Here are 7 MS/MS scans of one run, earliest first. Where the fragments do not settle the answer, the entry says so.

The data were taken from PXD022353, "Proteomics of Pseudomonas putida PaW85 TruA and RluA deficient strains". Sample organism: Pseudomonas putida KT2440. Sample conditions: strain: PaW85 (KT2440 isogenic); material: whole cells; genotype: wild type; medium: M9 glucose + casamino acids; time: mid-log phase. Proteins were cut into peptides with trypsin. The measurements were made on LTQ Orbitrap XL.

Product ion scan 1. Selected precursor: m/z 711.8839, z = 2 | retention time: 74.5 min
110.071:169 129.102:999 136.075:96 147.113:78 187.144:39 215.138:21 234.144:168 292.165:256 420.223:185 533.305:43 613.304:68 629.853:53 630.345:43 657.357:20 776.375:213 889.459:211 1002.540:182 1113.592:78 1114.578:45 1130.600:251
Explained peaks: 129.102 -> y1-H2O+, 136.075 -> imm(Y), 147.113 -> y1+, 234.144 -> y2+, 292.165 -> b2+, 420.223 -> b3+, 533.305 -> b4+, 629.853 -> y11++, 776.375 -> y7+, 889.459 -> y8+, 1002.540 -> y9+, 1130.600 -> y10+
Candidate sequences:
1) YKQLIDEQAVSK at M+1 (confidence 0.99)
Mods: none
Elemental formula: C63H104N16O21
Theoretical neutral mass: 1420.7562 Da
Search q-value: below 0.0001

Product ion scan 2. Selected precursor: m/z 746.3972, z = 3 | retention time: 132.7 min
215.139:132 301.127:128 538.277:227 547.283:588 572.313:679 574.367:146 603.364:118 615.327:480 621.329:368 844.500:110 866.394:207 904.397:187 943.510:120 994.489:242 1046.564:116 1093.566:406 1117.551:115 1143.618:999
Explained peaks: 538.277 -> b10-H2O++, 547.283 -> b10++, 572.313 -> y10++, 603.364 -> y5+, 844.500 -> y7+, 866.394 -> b8+, 994.489 -> b9+, 1046.564 -> y9+, 1093.566 -> b10+, 1143.618 -> y10+
Candidate sequences:
1) TGSDRVSYKVPSDQLMVVVR at M+1 (confidence 0.90)
Mods: none
Elemental formula: C96H162N28O31S
Theoretical neutral mass: 2235.1682 Da
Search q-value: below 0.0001

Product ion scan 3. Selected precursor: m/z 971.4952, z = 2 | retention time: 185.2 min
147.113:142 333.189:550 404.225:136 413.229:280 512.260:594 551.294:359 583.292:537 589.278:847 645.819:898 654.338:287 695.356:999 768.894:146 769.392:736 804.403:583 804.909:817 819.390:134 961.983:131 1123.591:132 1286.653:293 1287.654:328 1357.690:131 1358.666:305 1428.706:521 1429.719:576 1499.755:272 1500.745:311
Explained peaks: 147.113 -> y1+, 512.260 -> b5+, 583.292 -> b6+, 654.338 -> b7+, 961.983 -> precursor-NH3++, 1123.591 -> y10+, 1286.653 -> y11+, 1287.654 -> y11+ M+1, 1357.690 -> y12+, 1428.706 -> y13+, 1429.719 -> y13+ M+1, 1499.755 -> y14+
Candidate sequences:
1) FVGHAAAYAYLAMQDAIK at M+2 (confidence 0.90)
Mods: none
Elemental formula: C90H134N22O24S
Theoretical neutral mass: 1938.9662 Da
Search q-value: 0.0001

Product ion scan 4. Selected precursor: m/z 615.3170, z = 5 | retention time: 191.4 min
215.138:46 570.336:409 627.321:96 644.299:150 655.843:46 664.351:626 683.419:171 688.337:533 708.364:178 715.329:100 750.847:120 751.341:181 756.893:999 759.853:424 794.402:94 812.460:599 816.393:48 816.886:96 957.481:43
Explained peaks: 215.138 -> a2+, 627.321 -> y11-NH3++, 644.299 -> y5+, 655.843 -> y12-NH3++, 664.351 -> y12++, 715.329 -> y6+, 750.847 -> b13-H2O++, 751.341 -> b13-NH3++, 759.853 -> b13++, 816.393 -> b14++, 957.481 -> y8+
Candidate sequences:
1) EIEDC[+57.0215]LHHLGTVNLIGTVLNKADEQPR at M+1 (confidence 0.60)

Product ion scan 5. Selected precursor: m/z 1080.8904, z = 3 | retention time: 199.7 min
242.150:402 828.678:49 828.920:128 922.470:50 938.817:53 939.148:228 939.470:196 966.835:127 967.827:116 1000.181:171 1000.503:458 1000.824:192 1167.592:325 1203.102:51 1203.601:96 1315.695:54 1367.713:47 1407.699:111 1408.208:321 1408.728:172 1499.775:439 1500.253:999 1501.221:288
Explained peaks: 242.150 -> b2+, 922.470 -> y16++, 967.827 -> y26+++, 1167.592 -> y10+, 1203.102 -> y21++, 1203.601 -> y21++ M+1, 1367.713 -> y12+, 1407.699 -> y25++, 1408.208 -> y25++ M+1, 1499.775 -> y27++
Candidate sequences:
1) LQPSPAIQGEFEVPEHLSLPC[+57.0215]TLHAALER at M+1 (confidence 0.55)

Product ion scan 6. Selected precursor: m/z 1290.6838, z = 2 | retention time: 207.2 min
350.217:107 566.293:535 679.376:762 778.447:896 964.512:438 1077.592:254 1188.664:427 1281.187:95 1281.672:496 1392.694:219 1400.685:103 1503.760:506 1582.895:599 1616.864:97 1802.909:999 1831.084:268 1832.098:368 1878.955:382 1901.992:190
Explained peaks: 350.217 -> b3+, 566.293 -> b5+, 679.376 -> b6+, 778.447 -> b7+, 964.512 -> b9+, 1077.592 -> b10+, 1188.664 -> y11+, 1281.672 -> precursor-H2O++, 1392.694 -> b13+, 1503.760 -> y14+, 1616.864 -> y15+, 1802.909 -> y17+, 1901.992 -> y18+
Candidate sequences:
1) VLHSELVGEIADEPNYEAALAVLK (confidence 0.90)
Mods: none
Elemental formula: C116H186N28O38
Theoretical neutral mass: 2579.3483 Da
Precursor error: +1.8 ppm
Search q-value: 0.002

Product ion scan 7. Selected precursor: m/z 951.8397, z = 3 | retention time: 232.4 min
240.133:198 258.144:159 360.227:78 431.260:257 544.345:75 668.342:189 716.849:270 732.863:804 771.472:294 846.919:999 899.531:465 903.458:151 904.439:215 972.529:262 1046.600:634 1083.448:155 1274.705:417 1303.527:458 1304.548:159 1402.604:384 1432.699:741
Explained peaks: 240.133 -> b3-H2O+, 258.144 -> b3+, 360.227 -> y4+, 431.260 -> y5+, 544.345 -> y6+, 668.342 -> b12++, 732.863 -> b13++, 771.472 -> y8+, 846.919 -> b15++, 899.531 -> y9+, 903.458 -> b16++, 1046.600 -> y10+, 1274.705 -> y12+
Candidate sequences:
1) VSAVLQHVHSNYEIDLFQNLLAAAAK at M+2 (confidence 0.90)
Mods: none
Elemental formula: C129H203N35O38
Theoretical neutral mass: 2850.5028 Da
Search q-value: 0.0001